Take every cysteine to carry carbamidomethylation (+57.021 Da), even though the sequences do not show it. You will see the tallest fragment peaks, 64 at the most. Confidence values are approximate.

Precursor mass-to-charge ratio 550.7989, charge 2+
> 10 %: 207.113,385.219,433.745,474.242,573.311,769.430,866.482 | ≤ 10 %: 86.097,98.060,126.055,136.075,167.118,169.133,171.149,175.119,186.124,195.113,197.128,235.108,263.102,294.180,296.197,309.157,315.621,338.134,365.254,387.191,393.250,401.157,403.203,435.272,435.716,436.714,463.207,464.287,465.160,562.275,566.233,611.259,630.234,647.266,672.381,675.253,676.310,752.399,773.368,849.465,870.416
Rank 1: AYPPVVAGGNR
Posterior probability: 99%
PTMs: none
Elemental formula: C49H77N15O14
Precursor mass error: +5.3 ppm
Explained intensity: 82%
Bonds covered: 7 of 10
Protein's organism: Homo sapiens
Residues the ladder does not order: A1-Y2, G8-N10
Fragment ions: 136.075 imm. Y, 167.118 PP-CO internal, 169.133 PV-CO internal, 175.119 y1, 195.113 PP internal, 197.128 PV internal, 207.113 a2, 235.108 b2, 294.180 PPV internal, 296.197 PVV internal, 385.219 y8++, 393.250 PPVV internal, 403.203 y4, 433.745 y9++, 464.287 PPVVA internal, 474.242 y5, 573.311 y6, 672.381 y7, 752.399 y8-NH3, 769.430 y8, 849.465 y9-NH3, 866.482 y9

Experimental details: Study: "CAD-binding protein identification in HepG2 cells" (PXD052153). Species sampled: Homo sapiens. Recorded for this sample: strain: HepG2; material: cell lysate; genotype: stable expression of FLAG-tagged CAD; treatment: pull-down with bait FLAG-CAD; extract: anti-FLAG M2 affinity purification, on-bead tryptic digest. The digesting enzyme was trypsin. Spectra were recorded on Q Exactive using HCD fragmentation.